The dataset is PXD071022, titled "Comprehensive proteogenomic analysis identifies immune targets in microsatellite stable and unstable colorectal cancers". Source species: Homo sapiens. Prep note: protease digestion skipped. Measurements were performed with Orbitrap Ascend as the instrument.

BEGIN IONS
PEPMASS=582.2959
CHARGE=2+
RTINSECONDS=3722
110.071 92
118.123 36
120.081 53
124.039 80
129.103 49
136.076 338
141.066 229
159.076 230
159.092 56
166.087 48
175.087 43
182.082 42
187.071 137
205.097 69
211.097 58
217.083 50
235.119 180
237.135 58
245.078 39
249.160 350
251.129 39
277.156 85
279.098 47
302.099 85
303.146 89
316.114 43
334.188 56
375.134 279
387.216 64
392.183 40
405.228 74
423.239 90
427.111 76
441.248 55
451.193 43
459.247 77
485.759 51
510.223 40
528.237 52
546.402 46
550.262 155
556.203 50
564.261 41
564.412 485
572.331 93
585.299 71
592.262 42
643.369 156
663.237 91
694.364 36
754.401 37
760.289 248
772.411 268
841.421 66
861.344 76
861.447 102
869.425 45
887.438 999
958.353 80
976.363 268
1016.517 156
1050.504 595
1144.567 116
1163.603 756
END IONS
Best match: LYDEAIRHF, secure, 99%
Mods: none; Monoisotopic mass: 1162.5771 Da; Error: +0.1 ppm; Intensity explained: 42%; Bonds covered: 8 of 8; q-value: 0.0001; Source protein: Tetratricopeptide repeat protein 13 (TTC13, Q8NBP0); Position in protein: 158-166; Observed mass: 1162.577 Da; Order not fixed by the main ion series: none
Peak annotations: y1 = 166.087, y2 = 303.146, y3 = 459.247, y4 = 572.331, y5 = 643.369, y6 = 772.411, y7 = 887.438, y8 = 1050.504, b2 = 277.156, b3 = 392.183, b5 = 592.262, b7 = 861.447, y6-H2O = 754.401, y7-H2O = 869.425, a2 = 249.160, internal-DE-CO = 217.083, internal-DE = 245.078, internal-YD = 279.098, internal-DEA = 316.114, H immonium = 110.071, F immonium = 120.081, Y immonium = 136.076